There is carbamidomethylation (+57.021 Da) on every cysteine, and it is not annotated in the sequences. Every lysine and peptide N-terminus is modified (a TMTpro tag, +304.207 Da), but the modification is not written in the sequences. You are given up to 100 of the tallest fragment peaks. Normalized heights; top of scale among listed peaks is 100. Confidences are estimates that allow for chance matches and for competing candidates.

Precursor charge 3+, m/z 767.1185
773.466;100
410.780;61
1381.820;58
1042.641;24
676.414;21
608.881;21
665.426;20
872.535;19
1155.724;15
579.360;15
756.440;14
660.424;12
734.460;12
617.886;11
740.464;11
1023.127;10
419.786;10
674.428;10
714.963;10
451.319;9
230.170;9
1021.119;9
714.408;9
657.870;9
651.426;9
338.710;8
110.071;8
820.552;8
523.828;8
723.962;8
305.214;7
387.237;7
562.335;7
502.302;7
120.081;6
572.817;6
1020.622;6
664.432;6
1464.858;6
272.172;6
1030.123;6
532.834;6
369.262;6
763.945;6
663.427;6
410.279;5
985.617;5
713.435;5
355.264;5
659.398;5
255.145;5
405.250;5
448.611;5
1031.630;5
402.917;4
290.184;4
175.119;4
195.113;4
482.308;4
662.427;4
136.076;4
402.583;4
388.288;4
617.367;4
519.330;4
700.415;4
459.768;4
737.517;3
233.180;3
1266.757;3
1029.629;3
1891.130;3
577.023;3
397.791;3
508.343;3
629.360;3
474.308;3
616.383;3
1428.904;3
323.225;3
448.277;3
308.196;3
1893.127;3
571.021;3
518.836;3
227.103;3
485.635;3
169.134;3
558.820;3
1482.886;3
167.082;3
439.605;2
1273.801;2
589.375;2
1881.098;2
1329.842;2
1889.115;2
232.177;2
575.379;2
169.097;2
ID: KT[Phospho]PELGIVPPPPIPR
Match confidence: firm
Mods: phosphorylation on T2
Formula: C92[13C]14H178N21[15N]4O28P
Monoisotopic mass: 2298.3362 Da
Intensity explained: 66%
Cleavages seen: 12 of 14
Protein match: DENN domain-containing protein 1A (DENND1A, Q8TEH3)
Neutral mass: 2298.334 Da
Peak identities:
- y1+, 175.119
- y2+, 272.172
- y4+, 482.308
- y5+, 579.360
- y5++, 290.184
- y6+, 676.414
- y6++, 338.710
- y7+, 773.466
- y7++, 387.237
- y8+, 872.535
- y9+, 985.617
- y10+, 1042.641
- y11+, 1155.724
- y13+, 1381.820
- b1+, 737.517
- b1++, 369.262
- b2++, 459.768
- b4++, 572.817
- b5++, 629.360
- b6++, 657.870
- b7++, 714.408
- b8++, 763.945
- y2-NH3+, 255.145
- y5-NH3+, 562.335
- y7-NH3+, 756.440
- y12-H2O+, 1266.757
- y14-H3PO4+, 1464.858
- b2-H3PO4+, 820.552
- b2-H3PO4++, 410.780
- b4-H3PO4++, 523.828
- b6-H3PO4++, 608.881
- b7-H3PO4+, 1329.842
- b7-H3PO4++, 665.426
- b8-H3PO4+, 1428.904
- b8-H3PO4++, 714.963
- prec-H3PO4+++, 734.460
- internal PP, 195.113
- internal PE, 227.103
- internal PPI, 308.196
- internal PPPI, 405.250
- internal PPPPI, 502.302
- whole tag, 305.214

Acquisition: The sample is from Homo sapiens. The sample: strain: HEC-50B; material: cells; time: 12 days culture; extract: phosphopeptides (Fe-NTA enrichment); mixed conditions: wild type and MAPK14 knockout, 2D monolayer and 3D spheroid; fraction: 2. Peptides were produced with trypsin as the protease. Fragmentation: HCD; instrument: Orbitrap Exploris 480.